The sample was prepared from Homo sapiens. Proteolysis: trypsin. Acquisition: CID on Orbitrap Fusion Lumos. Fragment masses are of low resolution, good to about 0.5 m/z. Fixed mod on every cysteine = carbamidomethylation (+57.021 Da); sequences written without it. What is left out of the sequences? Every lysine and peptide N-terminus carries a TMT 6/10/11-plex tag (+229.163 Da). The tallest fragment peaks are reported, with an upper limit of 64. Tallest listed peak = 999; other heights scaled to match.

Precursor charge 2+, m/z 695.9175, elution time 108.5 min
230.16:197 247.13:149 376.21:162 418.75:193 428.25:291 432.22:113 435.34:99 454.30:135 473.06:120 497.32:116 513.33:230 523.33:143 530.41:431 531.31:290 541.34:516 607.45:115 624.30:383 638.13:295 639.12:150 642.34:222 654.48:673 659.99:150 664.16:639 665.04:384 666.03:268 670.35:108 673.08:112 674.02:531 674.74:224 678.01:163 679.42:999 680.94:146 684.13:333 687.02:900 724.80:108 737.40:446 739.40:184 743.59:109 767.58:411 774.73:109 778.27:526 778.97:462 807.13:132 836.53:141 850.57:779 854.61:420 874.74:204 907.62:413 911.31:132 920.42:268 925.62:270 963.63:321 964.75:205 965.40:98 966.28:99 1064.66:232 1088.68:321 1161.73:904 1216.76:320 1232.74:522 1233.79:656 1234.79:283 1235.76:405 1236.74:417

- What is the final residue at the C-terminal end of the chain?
  Arginine, i.e. R.

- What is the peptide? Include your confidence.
  PTIILSAYQR
Assignment confidence: confident

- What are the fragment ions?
  624.30 -> y5, 737.40 -> y6, 850.57 -> y7, 963.63 -> y8, 1064.66 -> y9, 428.25 -> b2, 541.34 -> b3, 654.48 -> b4, 767.58 -> b5, 854.61 -> b6, 925.62 -> b7, 1088.68 -> b8, 1216.76 -> b9, 523.33 -> b3-H2O, 836.53 -> b6-H2O, 907.62 -> b7-H2O, 513.33 -> a3, 687.02 -> prec-H2O²⁺, 964.75 -> y8 iso1

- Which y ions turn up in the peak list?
  y5, y6, y7, y8 and y9.

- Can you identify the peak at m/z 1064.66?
  The m/z 1064.66 peak is y9, meaning the last 9 residues (TIILSAYQR), charge 1+.

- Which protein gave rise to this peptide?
  Nuclear pore complex protein Nup88 (NUP88, Q99567), residues 702 to 711.